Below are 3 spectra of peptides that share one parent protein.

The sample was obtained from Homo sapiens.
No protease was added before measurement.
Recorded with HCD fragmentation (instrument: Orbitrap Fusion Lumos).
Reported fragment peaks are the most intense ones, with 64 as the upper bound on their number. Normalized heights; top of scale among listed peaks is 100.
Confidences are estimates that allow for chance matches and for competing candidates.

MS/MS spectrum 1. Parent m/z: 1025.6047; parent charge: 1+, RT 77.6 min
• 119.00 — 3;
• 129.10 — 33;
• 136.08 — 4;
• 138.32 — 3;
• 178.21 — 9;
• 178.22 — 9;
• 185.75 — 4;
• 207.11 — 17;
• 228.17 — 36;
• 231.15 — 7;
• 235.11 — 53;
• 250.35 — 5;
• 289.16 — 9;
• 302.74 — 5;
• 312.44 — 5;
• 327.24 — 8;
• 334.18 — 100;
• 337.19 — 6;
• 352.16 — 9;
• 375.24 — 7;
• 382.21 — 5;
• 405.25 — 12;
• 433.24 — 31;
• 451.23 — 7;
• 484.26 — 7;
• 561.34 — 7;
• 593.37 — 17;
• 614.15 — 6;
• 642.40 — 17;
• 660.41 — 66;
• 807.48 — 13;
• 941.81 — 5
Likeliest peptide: AYVVKVFSL, probability 99%
What each peak is: immonium Y (136.08); a(2) (207.11); internal VK (228.17); b(2) (235.11); internal VVK (327.24); b(3) (334.18); internal KVF (375.24); a(4) (405.25); b(4) (433.24); b(5) (561.34); y(5) (593.37); b(6)-H2O (642.40); b(6) (660.41); b(7) (807.48)

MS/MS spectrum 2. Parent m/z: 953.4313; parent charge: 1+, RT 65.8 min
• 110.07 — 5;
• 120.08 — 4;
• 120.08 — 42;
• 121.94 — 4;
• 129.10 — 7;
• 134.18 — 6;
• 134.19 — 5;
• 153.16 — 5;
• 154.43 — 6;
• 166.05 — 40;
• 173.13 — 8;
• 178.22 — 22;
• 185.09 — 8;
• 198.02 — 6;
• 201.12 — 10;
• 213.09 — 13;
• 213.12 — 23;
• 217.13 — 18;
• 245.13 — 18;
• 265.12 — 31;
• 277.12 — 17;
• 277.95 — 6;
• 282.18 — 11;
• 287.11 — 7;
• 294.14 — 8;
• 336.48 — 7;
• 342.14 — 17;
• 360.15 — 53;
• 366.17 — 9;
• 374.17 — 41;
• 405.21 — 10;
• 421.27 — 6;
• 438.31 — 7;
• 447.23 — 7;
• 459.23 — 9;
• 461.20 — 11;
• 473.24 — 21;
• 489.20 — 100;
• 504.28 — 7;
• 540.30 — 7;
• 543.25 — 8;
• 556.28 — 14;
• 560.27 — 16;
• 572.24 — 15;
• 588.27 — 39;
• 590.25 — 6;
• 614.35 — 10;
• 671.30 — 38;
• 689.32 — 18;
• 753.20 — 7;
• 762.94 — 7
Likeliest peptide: DPFEVTVM[+15.9949], probability 99%
What each peak is: immonium F (120.08); y(1) (166.05); a(2) (185.09); y(2)-CH4SO (201.12); b(2) (213.09); internal PF-CO (217.13); internal PF (245.13); y(2) (265.12); internal FE (277.12); b(3) (360.15); y(3) (366.17); internal PFE (374.17); y(4)-H2O (447.23); a(4) (461.20); internal PFEV (473.24); b(4) (489.20); a(5) (560.27); b(5) (588.27); b(6)-H2O (671.30); b(6) (689.32)

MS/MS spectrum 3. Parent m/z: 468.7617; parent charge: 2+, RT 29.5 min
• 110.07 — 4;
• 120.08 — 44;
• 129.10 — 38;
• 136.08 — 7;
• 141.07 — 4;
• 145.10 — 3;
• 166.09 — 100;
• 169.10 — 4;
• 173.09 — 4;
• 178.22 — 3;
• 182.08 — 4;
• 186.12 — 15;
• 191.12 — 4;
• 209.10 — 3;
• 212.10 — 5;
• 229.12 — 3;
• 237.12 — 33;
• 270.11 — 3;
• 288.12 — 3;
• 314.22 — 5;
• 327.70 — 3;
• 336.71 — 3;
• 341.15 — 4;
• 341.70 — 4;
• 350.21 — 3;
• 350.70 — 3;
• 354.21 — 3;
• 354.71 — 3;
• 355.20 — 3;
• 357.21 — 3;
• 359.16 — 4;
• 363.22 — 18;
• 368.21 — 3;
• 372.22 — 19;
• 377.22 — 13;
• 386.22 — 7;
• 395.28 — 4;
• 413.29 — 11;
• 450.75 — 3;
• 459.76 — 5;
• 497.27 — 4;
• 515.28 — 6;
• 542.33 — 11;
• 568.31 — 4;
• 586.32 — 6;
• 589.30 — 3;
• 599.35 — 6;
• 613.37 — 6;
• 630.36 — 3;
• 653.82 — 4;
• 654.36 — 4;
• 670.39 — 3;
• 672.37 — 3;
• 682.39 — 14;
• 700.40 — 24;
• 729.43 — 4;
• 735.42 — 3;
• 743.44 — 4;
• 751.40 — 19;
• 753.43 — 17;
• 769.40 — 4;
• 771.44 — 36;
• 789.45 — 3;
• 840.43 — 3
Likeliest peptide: GKKVEGTAF, probability 99%
What each peak is: immonium F (120.08); internal TA-CO (145.10); y(1) (166.09); b(2)-NH3 (169.10); internal TA (173.09); b(2) (186.12); internal VE (229.12); y(2) (237.12); internal EGT-H2O (270.11); internal EGT (288.12); b(3) (314.22); b(7)-H2O²⁺ (341.70); b(7)²⁺ (350.70); internal KVE (357.21); internal EGTA (359.16); b(8)-H2O²⁺ (377.22); b(8)²⁺ (386.22); b(4)-H2O (395.28); b(4) (413.29); prec-H2O²⁺ (459.76); b(5) (542.33); b(6) (599.35); b(7)-H2O (682.39); b(7) (700.40); a(8) (743.44); y(7) (751.40); b(8)-H2O (753.43); b(8) (771.44)

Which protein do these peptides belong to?
Complement C3 (C3, P01024).